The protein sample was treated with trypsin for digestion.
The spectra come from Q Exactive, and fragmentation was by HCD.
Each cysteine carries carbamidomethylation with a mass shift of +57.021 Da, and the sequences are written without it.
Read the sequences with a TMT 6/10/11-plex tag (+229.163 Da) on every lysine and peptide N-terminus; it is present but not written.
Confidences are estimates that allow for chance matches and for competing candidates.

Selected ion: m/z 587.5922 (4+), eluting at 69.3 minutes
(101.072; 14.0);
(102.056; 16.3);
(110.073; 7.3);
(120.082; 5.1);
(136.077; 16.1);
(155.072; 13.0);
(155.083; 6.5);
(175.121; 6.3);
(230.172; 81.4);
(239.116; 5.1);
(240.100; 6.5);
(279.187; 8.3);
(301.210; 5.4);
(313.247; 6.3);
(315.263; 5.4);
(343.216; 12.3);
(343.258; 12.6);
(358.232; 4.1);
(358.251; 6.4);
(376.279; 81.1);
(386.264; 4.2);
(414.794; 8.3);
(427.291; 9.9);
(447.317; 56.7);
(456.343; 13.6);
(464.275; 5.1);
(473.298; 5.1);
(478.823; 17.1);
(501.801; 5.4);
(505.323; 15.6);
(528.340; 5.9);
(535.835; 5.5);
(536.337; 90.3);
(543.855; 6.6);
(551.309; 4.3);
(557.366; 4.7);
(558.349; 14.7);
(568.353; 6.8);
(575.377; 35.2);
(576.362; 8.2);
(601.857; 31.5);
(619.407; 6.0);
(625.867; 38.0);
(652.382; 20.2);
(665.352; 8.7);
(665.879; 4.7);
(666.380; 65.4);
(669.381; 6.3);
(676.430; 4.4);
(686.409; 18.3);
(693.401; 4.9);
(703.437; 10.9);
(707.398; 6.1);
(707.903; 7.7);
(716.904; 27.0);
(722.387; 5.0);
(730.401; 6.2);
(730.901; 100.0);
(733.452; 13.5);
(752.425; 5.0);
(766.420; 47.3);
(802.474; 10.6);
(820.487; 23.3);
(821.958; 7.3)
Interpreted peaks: y_1 376.279, y_2 447.317, y_3 575.377, y_4 703.437, b_1 358.232, b_2(2+) 358.251, b_3(2+) 414.794, b_4(2+) 478.823, b_5(2+) 536.337, b_6(2+) 601.857, b_7(2+) 666.380, b_8(2+) 730.901, b_9(2+) 766.420, y_3-18 557.366, y_3-17 558.349, y_4-17 686.409, b_8-17(2+) 722.387, imm(Q) 101.072, imm(E) 102.056, intact tag 230.172
Peptide candidates:
* QKLQDMEEALQQAK (99%)
Monoisotopic mass: 2346.3186 Da; Mass error: +9.0 ppm; Bonds covered: 13 of 13; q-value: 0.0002; From protein: Keratin, type II cytoskeletal 1b (Krt77, Q6IFZ6); Position in protein: 429-442